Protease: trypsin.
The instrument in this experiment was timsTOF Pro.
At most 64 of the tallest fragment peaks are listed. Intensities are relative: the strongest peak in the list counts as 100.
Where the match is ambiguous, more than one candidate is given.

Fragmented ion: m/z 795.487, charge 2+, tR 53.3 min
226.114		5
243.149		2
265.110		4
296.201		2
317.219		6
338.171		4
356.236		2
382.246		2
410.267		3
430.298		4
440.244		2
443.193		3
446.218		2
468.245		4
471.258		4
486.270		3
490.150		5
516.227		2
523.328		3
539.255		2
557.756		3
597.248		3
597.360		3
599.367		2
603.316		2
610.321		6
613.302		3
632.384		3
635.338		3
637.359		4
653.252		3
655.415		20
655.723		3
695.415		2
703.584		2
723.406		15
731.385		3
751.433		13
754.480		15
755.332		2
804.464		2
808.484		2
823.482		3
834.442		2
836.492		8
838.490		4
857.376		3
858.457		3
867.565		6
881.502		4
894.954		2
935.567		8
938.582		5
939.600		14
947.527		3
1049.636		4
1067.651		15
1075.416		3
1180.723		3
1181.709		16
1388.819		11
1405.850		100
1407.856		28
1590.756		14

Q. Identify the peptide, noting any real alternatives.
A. ALPQIEALVPQIVAK (99%)

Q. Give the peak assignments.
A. 317.219 (y3 +VAK) | 430.298 (y4 +I) | 655.415 (y6 +PQ) | 754.480 (y7 +V) | 867.565 (y8 +L) | 1067.651 (y10 +EA) | 1180.723 (y11 +I) | 1405.850 (y13 +PQ) | 523.328 (b5) | 723.406 (b7 +EA) | 836.492 (b8 +L) | 935.567 (b9 +V) | 1049.636 (y10-H2O) | 1388.819 (y13-NH3) | 635.338 (b6-NH3) | 695.415 (a7) | 468.245 (internal PQIE)

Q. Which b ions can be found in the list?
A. b5, b7, b8 and b9.

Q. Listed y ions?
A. y3, y4, y6, y7, y8, y10, y11 and y13.